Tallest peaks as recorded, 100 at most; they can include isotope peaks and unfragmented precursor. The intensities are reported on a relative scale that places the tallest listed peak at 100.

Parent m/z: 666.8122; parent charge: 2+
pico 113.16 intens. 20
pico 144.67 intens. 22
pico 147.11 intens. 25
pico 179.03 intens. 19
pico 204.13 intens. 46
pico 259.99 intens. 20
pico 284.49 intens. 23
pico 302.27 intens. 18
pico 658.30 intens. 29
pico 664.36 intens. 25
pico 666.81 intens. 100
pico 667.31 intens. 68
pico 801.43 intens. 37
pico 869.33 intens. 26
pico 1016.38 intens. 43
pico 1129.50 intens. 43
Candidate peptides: {"SGSNDAHAEFLGK": 0.90}
Monoisotopic mass: 1331.6106 Da
Explained intensity: 71%
Backbone bonds with an ion: 5 of 12
Source protein: M18 family aminopeptidase (CPZ25_005430, A0A4P9C837)
Species: Eubacterium maltosivorans
Order not fixed by the main ion series: S1-A6, A8-E9, F10-L11
Fragment ions:
y1: 147.11
y2: 204.13
p-NH3^2+: 658.30
y6: 664.36
p^2+: 666.81
p^2+ isotope: 667.31
y7: 801.43
b9: 869.33
b11: 1129.50

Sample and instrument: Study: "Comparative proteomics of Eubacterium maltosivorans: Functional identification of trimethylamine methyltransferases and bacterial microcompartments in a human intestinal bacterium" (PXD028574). organism=Eubacterium maltosivorans. Protein cleavage by trypsin. How were the spectra acquired? On Orbitrap Exploris 480, using HCD.